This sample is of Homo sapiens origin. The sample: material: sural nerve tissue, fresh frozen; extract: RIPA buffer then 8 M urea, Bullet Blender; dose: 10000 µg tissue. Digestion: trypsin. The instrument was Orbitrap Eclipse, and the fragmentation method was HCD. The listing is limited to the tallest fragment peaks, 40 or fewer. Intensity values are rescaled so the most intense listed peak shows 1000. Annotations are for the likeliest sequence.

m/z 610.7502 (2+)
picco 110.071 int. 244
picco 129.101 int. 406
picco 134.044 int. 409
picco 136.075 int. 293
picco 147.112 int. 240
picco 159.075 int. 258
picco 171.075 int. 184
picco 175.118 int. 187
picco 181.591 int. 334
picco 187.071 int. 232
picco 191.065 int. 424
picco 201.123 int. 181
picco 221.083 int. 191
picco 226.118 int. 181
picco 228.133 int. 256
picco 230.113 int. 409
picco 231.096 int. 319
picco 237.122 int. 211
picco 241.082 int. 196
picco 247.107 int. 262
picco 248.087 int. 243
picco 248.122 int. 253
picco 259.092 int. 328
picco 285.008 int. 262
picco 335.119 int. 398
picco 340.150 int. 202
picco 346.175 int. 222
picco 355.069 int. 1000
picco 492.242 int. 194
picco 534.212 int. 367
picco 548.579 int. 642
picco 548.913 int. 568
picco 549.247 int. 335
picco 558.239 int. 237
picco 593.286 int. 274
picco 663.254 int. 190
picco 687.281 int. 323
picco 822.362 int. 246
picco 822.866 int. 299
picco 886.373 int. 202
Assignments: 134.044 [y_1 +D], 191.065 [y_2 +G], 248.087 [y_3 +G], 335.119 [y_4 +S], 534.212 [y_6 +AQ], 663.254 [y_7 +E], 259.092 [b_2 +EE], 558.239 [b_5 +VAE], 687.281 [b_6 +E], 886.373 [b_8 +AQ], 241.082 [b_2-H2O], 340.150 [b_3-H2O], 231.096 [a_2]
Best hit: EEVAEEAQSGGD (prob. 99%)
Modifications: none | Chemical formula: C47H73N13O25 | Error: +1.5 ppm | Share of listed intensity explained: 31% | Bond coverage: 7 of 11 | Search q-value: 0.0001 | Protein: Gamma-synuclein (SNCG, O76070) | Location: 116-127